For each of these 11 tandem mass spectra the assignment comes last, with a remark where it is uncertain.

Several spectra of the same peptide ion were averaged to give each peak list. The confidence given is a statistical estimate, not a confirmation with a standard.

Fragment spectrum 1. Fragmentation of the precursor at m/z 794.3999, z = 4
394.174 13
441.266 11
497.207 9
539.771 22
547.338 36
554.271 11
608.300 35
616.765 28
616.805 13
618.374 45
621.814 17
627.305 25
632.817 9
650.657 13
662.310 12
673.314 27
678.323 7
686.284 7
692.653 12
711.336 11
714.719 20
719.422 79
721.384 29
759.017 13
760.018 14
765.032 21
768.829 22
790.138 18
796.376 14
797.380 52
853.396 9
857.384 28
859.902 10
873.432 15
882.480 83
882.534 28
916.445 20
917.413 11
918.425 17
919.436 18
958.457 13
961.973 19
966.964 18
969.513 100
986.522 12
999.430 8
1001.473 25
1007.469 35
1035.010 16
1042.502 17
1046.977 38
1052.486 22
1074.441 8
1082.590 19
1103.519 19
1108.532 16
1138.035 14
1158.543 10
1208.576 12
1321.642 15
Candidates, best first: {"LTHIEGPDSGVFPSHGSLTC(cam)ISYTASLVTK": 0.90}
Calculated mass: 3173.5703 Da
Fragment ions:
| m/z | ion |
|---|---|
| 547.338 | y5+ |
| 618.374 | y6+ |
| 621.814 | y11++ |
| 627.305 | b12++ |
| 719.422 | y7+ |
| 765.032 | b22+++ |
| 790.138 | p-NH3++++ |
| 859.902 | b17++ |
| 882.480 | y8+ |
| 916.445 | b18++ |
| 966.964 | b19++ |
| 969.513 | y9+ |
| 1007.469 | b10+ |
| 1035.010 | y19++ |
| 1046.977 | b20++ |
| 1082.590 | y10+ |
| 1103.519 | b21++ |
| 1138.035 | b22-H2O++ |

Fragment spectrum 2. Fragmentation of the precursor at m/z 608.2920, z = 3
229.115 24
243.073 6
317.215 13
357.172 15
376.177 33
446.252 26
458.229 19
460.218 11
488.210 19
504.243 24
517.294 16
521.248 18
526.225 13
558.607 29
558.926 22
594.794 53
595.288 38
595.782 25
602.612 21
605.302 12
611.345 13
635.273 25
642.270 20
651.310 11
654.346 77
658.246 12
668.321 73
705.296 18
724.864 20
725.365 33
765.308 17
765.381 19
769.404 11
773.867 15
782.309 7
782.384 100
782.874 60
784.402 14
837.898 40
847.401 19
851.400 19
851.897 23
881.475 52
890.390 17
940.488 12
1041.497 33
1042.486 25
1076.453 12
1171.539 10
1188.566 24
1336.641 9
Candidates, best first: {"MQDLFFC(cam)VQHAEGLK": 0.99}
Calculated mass: 1821.8542 Da
Fragment ions:
| m/z | ion |
|---|---|
| 229.115 | int(DL) |
| 243.073 | b2-NH3+ |
| 317.215 | y3+ |
| 357.172 | int(QDL) |
| 376.177 | int(DLF) |
| 446.252 | y4+ |
| 460.218 | a4+ |
| 488.210 | b4+ |
| 504.243 | int(QDLF) |
| 517.294 | y5+ |
| 521.248 | y9++ |
| 594.794 | y10++ |
| 595.288 | y10++ 13C |
| 595.782 | y10++ 13C2 |
| 602.612 | p-NH3+++ |
| 635.273 | b5+ |
| 654.346 | y6+ |
| 668.321 | y11++ |
| 724.864 | y12++ |
| 725.365 | y12++ 13C |
| 765.308 | b6-NH3+ |
| 765.381 | y7-NH3+ |
| 773.867 | y13-NH3++ |
| 782.309 | b13++ |
| 782.384 | y7+ |
| 837.898 | y14-NH3++ |
| 881.475 | y8+ |
| 1041.497 | y9+ |
| 1042.486 | y9+ 13C |
| 1171.539 | y10-NH3+ |
| 1188.566 | y10+ |

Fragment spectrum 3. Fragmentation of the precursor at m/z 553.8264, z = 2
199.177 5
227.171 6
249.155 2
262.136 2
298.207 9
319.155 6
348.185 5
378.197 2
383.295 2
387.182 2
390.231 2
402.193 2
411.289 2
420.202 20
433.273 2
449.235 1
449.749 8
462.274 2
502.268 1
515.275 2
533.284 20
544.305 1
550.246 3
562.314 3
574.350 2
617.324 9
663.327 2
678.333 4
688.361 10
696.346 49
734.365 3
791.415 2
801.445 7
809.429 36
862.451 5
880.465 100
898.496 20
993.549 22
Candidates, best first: {"LLALYLTGDK": 0.99}
Calculated mass: 1105.6383 Da
Fragment ions:
| m/z | ion |
|---|---|
| 199.177 | a2+ |
| 227.171 | b2+ |
| 262.136 | y2+ |
| 298.207 | b3+ |
| 319.155 | y3+ |
| 348.185 | int(ALY) |
| 378.197 | int(YLT) |
| 383.295 | a4+ |
| 387.182 | int(LTGD) |
| 390.231 | int(LYL) |
| 402.193 | y4-H2O+ |
| 411.289 | b4+ |
| 420.202 | y4+ |
| 515.275 | y5-H2O+ |
| 533.284 | y5+ |
| 574.350 | b5+ |
| 678.333 | y6-H2O+ |
| 696.346 | y6+ |
| 791.415 | y7-H2O+ |
| 809.429 | y7+ |
| 862.451 | y8-H2O+ |
| 880.465 | y8+ |
| 993.549 | y9+ |

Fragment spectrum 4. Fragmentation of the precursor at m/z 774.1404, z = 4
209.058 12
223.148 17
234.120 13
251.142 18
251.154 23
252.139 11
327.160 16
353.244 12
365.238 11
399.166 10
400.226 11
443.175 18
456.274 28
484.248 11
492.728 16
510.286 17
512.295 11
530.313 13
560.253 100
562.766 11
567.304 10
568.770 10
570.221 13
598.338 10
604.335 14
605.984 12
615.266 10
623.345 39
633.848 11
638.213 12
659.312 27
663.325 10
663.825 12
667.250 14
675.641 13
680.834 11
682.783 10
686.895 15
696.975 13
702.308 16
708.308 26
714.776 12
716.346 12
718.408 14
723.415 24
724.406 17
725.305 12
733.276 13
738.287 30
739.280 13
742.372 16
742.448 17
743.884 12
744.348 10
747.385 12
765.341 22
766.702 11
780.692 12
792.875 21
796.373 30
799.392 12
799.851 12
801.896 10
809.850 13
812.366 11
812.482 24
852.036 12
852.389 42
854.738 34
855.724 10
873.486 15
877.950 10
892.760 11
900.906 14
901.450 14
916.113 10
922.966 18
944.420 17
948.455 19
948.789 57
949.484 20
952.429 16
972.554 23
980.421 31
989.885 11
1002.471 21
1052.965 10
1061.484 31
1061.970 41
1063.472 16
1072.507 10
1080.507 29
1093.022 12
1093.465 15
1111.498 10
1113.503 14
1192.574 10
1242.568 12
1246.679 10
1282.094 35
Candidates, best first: {"LHPALPLMVPHSPSEESTIGGFHVPAGC(cam)R": 0.99}
Calculated mass: 3092.5324 Da
Fragment ions:
| m/z | ion |
|---|---|
| 223.148 | a2+ |
| 251.142 | b2+ |
| 399.166 | int(GGFH) |
| 443.175 | int(PSEE) |
| 560.253 | y5+ |
| 623.345 | int(PALPLM) |
| 659.312 | y6+ |
| 675.641 | y19+++ |
| 742.448 | b7+ |
| 744.348 | y14++ |
| 766.702 | b22+++ |
| 796.373 | y7+ |
| 799.851 | y15-H2O++ |
| 852.389 | y16++ |
| 854.738 | y24+++ |
| 873.486 | b8+ |
| 900.906 | y17++ |
| 901.450 | b26+++ |
| 916.113 | y26+++ |
| 944.420 | y18++ |
| 948.455 | y27+++ |
| 948.789 | y27+++ 13C |
| 972.554 | b9+ |
| 1052.965 | y20-NH3++ |
| 1061.484 | y20++ |
| 1061.970 | y20++ 13C |

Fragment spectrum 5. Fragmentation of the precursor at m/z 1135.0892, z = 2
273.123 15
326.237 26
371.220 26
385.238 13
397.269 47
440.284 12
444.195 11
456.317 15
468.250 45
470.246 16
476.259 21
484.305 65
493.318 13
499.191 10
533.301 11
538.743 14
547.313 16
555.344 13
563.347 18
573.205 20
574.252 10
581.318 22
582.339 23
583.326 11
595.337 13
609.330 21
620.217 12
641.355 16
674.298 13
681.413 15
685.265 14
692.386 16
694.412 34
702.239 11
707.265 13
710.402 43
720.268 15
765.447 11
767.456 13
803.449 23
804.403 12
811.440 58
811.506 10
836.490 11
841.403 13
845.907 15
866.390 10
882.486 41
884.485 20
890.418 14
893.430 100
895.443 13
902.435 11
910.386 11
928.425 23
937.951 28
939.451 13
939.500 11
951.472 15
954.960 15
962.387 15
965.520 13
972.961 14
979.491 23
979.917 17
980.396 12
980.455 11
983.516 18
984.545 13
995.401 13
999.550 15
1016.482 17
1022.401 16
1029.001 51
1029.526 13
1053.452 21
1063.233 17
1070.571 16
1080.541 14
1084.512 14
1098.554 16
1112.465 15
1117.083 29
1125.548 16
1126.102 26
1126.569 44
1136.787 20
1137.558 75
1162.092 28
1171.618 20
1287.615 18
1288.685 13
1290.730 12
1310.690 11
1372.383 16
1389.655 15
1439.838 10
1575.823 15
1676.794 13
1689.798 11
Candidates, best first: {"LVLASPETATDGDYAAILGVVGH": 0.99}
Calculated mass: 2268.1638 Da
Fragment ions:
| m/z | ion |
|---|---|
| 326.237 | b3+ |
| 371.220 | int(VLAS) |
| 397.269 | b4+ |
| 456.317 | a5+ |
| 468.250 | y5+ |
| 484.305 | b5+ |
| 563.347 | b6-H2O+ |
| 581.318 | y6+ |
| 692.386 | b7-H2O+ |
| 694.412 | y7+ |
| 710.402 | b7+ |
| 765.447 | y8+ |
| 811.440 | b8+ |
| 836.490 | y9+ |
| 882.486 | b9+ |
| 893.430 | y18++ |
| 965.520 | b10-H2O+ |
| 983.516 | b10+ |
| 999.550 | y10+ |
| 1029.001 | y21++ |
| 1070.571 | a11+ |
| 1080.541 | b11-H2O+ |
| 1098.554 | b11+ |
| 1126.102 | p-H2O++ |
| 1126.569 | p-NH3++ |
| 1137.558 | b12-H2O+ |
| 1171.618 | y12+ |

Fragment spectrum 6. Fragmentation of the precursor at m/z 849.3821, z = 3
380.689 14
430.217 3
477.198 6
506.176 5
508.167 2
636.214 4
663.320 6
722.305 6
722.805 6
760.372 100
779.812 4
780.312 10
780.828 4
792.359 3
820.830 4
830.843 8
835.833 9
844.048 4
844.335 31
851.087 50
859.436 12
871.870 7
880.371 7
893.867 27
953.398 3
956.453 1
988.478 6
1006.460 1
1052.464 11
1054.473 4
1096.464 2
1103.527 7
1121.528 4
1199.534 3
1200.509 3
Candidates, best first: {"N(deam)N(deam)AGFPHNVVFDEDEVPSGVDASK": 0.75, "N(deam)NAGFPHN(deam)VVFDEDEVPSGVDASK": 0.10, "NN(deam)AGFPHN(deam)VVFDEDEVPSGVDASK": 0.05}
The site of the modification is ambiguous.
Fragment ions under the best match:
| m/z | ion |
|---|---|
| 380.689 | y8++ |
| 430.217 | y9++ |
| 477.198 | b9++ |
| 506.176 | b5+ |
| 663.320 | y7+ |
| 722.305 | b13++ |
| 722.805 | b13++ 13C |
| 760.372 | y8+ |
| 779.812 | b14++ |
| 835.833 | b15-NH3++ |
| 844.335 | b15++ |
| 859.436 | y9+ |
| 893.867 | b16++ |
| 953.398 | b9+ |
| 988.478 | y10+ |
| 1052.464 | b10+ |
| 1199.534 | b11+ |
| 1200.509 | b23++ |

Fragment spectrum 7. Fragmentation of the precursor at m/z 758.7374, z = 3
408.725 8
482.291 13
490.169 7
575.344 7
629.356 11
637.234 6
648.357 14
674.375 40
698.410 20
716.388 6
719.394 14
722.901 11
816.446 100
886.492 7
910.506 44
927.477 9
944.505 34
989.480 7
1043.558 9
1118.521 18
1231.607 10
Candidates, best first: {"PTIAVFSTGDELVQPATATLSR": 0.90}
Calculated mass: 2273.1903 Da
Fragment ions:
| m/z | ion |
|---|---|
| 408.725 | y8++ |
| 482.291 | b5+ |
| 629.356 | b6+ |
| 648.357 | y6+ |
| 716.388 | b7+ |
| 719.394 | y7+ |
| 816.446 | y8+ |
| 927.477 | y9-NH3+ |
| 944.505 | y9+ |
| 989.480 | b10+ |
| 1118.521 | b11+ |
| 1231.607 | b12+ |

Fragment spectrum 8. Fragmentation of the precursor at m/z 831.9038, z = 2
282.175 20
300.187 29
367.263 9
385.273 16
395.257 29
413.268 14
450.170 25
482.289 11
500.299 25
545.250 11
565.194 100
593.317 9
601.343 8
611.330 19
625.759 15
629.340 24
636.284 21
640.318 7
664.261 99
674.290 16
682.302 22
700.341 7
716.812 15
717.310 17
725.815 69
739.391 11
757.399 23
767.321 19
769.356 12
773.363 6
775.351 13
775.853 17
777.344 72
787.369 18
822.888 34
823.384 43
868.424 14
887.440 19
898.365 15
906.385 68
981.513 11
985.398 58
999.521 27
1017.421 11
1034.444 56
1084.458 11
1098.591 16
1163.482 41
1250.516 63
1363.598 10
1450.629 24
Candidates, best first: {"LVSLSEQEIVDC(cam)DR": 0.99}
Calculated mass: 1661.7931 Da
Fragment ions:
| m/z | ion |
|---|---|
| 282.175 | b3-H2O+ |
| 300.187 | b3+ |
| 385.273 | a4+ |
| 395.257 | b4-H2O+ |
| 413.268 | b4+ |
| 450.170 | y3+ |
| 482.289 | b5-H2O+ |
| 500.299 | b5+ |
| 565.194 | y4+ |
| 601.343 | a6+ |
| 611.330 | b6-H2O+ |
| 625.759 | y10++ |
| 629.340 | b6+ |
| 664.261 | y5+ |
| 682.302 | y11++ |
| 716.812 | y12-H2O++ |
| 717.310 | y12-NH3++ |
| 725.815 | y12++ |
| 739.391 | b7-H2O+ |
| 757.399 | b7+ |
| 775.351 | y13++ |
| 775.853 | y13++ 13C |
| 777.344 | y6+ |
| 822.888 | p-H2O++ |
| 823.384 | p-NH3++ |
| 868.424 | b8-H2O+ |
| 906.385 | y7+ |
| 981.513 | b9-H2O+ |
| 999.521 | b9+ |
| 1017.421 | y8-NH3+ |
| 1034.444 | y8+ |
| 1098.591 | b10+ |
| 1163.482 | y9+ |
| 1250.516 | y10+ |
| 1363.598 | y11+ |
| 1450.629 | y12+ |

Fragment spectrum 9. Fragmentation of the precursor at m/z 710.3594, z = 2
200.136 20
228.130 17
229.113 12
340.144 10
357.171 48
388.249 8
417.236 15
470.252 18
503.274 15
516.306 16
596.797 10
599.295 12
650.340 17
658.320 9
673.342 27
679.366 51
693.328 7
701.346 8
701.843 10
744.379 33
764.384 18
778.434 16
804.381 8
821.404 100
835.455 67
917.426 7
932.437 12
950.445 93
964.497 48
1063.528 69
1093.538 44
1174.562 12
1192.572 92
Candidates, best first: {"NIELEGNFDQIK": 0.99}
Calculated mass: 1418.7042 Da
Fragment ions:
| m/z | ion |
|---|---|
| 200.136 | a2+ |
| 228.130 | b2+ |
| 340.144 | b3-NH3+ |
| 357.171 | b3+ |
| 388.249 | y3+ |
| 470.252 | b4+ |
| 503.274 | y4+ |
| 599.295 | b5+ |
| 650.340 | y5+ |
| 701.346 | p-H2O++ |
| 701.843 | p-NH3++ |
| 764.384 | y6+ |
| 804.381 | y7-NH3+ |
| 821.404 | y7+ |
| 917.426 | b8+ |
| 932.437 | y8-H2O+ |
| 950.445 | y8+ |
| 1063.528 | y9+ |
| 1174.562 | y10-H2O+ |
| 1192.572 | y10+ |

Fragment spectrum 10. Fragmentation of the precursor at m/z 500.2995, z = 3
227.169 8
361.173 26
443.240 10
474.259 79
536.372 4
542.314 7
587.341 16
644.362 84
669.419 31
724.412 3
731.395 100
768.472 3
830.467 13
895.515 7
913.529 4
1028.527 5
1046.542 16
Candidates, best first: {"LLLLTDVSGILADR": 0.99}
Calculated mass: 1497.8766 Da
Fragment ions:
| m/z | ion |
|---|---|
| 227.169 | b2+ |
| 361.173 | y3+ |
| 443.240 | int(LLTD) |
| 474.259 | y4+ |
| 536.372 | b5-H2O+ |
| 587.341 | y5+ |
| 644.362 | y6+ |
| 669.419 | b6+ |
| 731.395 | y7+ |
| 768.472 | b7+ |
| 830.467 | y8+ |
| 1028.527 | y10-H2O+ |
| 1046.542 | y10+ |

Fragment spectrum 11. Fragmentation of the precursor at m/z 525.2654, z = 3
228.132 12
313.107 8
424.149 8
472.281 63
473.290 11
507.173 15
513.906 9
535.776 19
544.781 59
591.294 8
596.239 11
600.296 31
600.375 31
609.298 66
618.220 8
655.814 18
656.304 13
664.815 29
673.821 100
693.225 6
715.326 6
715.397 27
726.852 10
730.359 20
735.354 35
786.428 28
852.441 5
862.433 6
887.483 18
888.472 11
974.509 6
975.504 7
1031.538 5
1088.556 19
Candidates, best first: {"NLEEGGSTADKPISR": 0.99}
Calculated mass: 1572.7744 Da
Fragment ions:
| m/z | ion |
|---|---|
| 228.132 | b2+ |
| 472.281 | y4+ |
| 473.290 | y4+ 13C |
| 535.776 | y11-H2O++ |
| 544.781 | y11++ |
| 600.296 | y12-H2O++ |
| 600.375 | y5+ |
| 609.298 | y12++ |
| 664.815 | y13-H2O++ |
| 673.821 | y13++ |
| 715.397 | y6+ |
| 730.359 | y14++ |
| 786.428 | y7+ |
| 887.483 | y8+ |
| 888.472 | y8+ 13C |
| 974.509 | y9+ |
| 975.504 | y9+ 13C |
| 1031.538 | y10+ |
| 1088.556 | y11+ |

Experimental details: In terms of species, the sample is from Zea mays. The technique used to fragment the peptides was CID.